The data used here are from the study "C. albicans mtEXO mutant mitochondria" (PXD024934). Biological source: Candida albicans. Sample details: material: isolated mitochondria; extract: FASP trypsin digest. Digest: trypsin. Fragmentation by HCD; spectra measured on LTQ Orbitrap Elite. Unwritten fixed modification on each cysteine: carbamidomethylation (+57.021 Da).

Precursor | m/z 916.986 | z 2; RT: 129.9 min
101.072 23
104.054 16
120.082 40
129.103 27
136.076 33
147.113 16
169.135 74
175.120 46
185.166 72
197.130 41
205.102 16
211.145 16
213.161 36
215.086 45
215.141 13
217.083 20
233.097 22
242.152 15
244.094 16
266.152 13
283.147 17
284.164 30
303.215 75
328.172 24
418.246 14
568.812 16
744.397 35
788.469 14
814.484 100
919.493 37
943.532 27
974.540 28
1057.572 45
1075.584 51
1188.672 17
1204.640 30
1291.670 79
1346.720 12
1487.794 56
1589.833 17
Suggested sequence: MTLPVSFNEPTSLLQR
Est. probability: 99%
Also possible: n/a
Modified residues: none
Chemical formula: C81H133N21O25S
Calculated monoisotopic mass: 1831.9502 Da
Explained intensity: 62%
Backbone bonds with an ion: 8 of 15
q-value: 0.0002
Organism: Candida albicans
Precursor neutral mass: 1831.957 Da
Residues the ladder does not order: M1-T2, P4-V5, P10-Q15
Peak identities: 101.072: imm(Q), 104.054: imm(M), 120.082: imm(F), 169.135: internal PV-CO, 175.120: y1, 197.130: internal PV, 205.102: a2, 211.145: internal LP, 215.086: b2-H2O, 215.141: internal TL, 233.097: b2, 242.152: internal LQ, 244.094: internal NE, 266.152: internal PVS-H2O, 284.164: internal PVS, 328.172: b3-H2O, 744.397: y13 2+, 814.484: y7, 943.532: y8, 1057.572: y9, 1204.640: y10, 1291.670: y11, 1487.794: y13
Probable second peptide in the scan: IVSEDCLLQVDQSAITGESLAVDKR, charge 3, m/z 916.14; its peaks: 213.161: b2, 303.215: y2, 418.246: y3, 788.469: y7, 1075.584: y10, 1188.672: y11